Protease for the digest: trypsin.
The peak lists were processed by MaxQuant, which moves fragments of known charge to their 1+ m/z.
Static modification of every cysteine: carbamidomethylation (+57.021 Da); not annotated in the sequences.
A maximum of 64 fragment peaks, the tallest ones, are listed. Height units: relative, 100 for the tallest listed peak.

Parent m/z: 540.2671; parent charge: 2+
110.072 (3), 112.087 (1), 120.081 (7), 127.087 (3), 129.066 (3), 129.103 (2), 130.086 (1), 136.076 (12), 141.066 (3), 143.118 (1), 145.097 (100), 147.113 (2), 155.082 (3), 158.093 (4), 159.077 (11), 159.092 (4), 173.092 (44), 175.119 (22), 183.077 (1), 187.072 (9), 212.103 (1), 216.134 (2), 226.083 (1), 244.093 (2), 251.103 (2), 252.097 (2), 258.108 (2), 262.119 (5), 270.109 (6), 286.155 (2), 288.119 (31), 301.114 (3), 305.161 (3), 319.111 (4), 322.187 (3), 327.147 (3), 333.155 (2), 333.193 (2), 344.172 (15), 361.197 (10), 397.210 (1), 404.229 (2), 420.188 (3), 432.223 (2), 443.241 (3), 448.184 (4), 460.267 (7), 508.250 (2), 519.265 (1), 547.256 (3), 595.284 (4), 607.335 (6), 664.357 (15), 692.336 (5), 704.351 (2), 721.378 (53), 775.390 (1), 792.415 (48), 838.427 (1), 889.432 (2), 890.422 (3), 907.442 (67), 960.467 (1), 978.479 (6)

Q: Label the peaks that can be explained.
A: y1 +R at 175.119; y2 +W at 361.197; y3 +V at 460.267; y4 +F at 607.335; y5 +G at 664.357; y6 +G at 721.378; y7 +A at 792.415; y8 +D at 907.442; y9 +A at 978.479; b2 +TA at 173.092; b3 +D at 288.119; y1-NH3 at 158.093; y2-NH3 at 344.172; y3-NH3 at 443.241; y6-NH3 at 704.351; y7-NH3 at 775.390; y8-H2O at 889.432; y8-NH3 at 890.422; y9-H2O at 960.467; b2-H2O at 155.082; b3-H2O at 270.109; a2 at 145.097; internal AG at 129.066; internal AD-CO at 159.077; internal AD at 187.072; internal DAG at 244.093; internal ADA at 258.108; internal GGF at 262.119; internal VW at 286.155; internal DAGG at 301.114; internal AGGF at 333.155; immonium R-NH3 at 112.087; immonium F at 120.081; immonium W at 159.092

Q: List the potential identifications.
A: TADAGGFVWR 99%